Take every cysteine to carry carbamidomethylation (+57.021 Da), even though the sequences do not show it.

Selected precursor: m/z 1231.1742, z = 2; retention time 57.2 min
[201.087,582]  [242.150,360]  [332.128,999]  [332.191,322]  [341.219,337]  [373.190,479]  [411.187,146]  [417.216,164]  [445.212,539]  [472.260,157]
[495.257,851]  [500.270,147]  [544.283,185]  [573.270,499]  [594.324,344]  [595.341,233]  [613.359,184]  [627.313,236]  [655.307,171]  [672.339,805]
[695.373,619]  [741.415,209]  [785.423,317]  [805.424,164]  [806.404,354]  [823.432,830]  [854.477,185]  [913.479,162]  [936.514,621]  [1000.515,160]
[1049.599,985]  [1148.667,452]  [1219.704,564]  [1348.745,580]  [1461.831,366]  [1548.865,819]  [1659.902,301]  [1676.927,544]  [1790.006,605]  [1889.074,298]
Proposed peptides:
- AEMLQVLQSLEAVLIQTVYNAK [very strong]
Elemental formula: C110H185N27O34S; Monoisotopic mass: 2460.3298 Da; Bonds covered: 18 of 21; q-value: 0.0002; Measured neutral mass: 2460.334 Da; Residues the ladder does not order: A1-E2, N20-K22
Peak identities: b(2) = 201.087, int. LQ = 242.150, b(3) = 332.128, y(3) = 332.191, int. LQV = 341.219, int. MLQ = 373.190, a(4) = 417.216, b(4) = 445.212, int. MLQV = 472.260, y(4) = 495.257, b(5) = 573.270, y(5) = 594.324, b(6)-NH3 = 655.307, b(6) = 672.339, y(6) = 695.373, b(7) = 785.423, y(7)-H2O = 805.424, y(7)-NH3 = 806.404, y(7) = 823.432, b(8) = 913.479, y(8) = 936.514, b(9) = 1000.515, y(9) = 1049.599, y(10) = 1148.667, y(11) = 1219.704, y(12) = 1348.745, y(13) = 1461.831, y(14) = 1548.865, y(15)-NH3 = 1659.902, y(15) = 1676.927, y(16) = 1790.006, y(17) = 1889.074

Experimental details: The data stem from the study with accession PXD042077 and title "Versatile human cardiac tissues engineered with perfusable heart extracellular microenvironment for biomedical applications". In terms of species, the sample is from Sus scrofa domesticus. Protein digestion was performed with trypsin. Tandem mass spectra were obtained on Q Exactive HF by means of HCD fragmentation.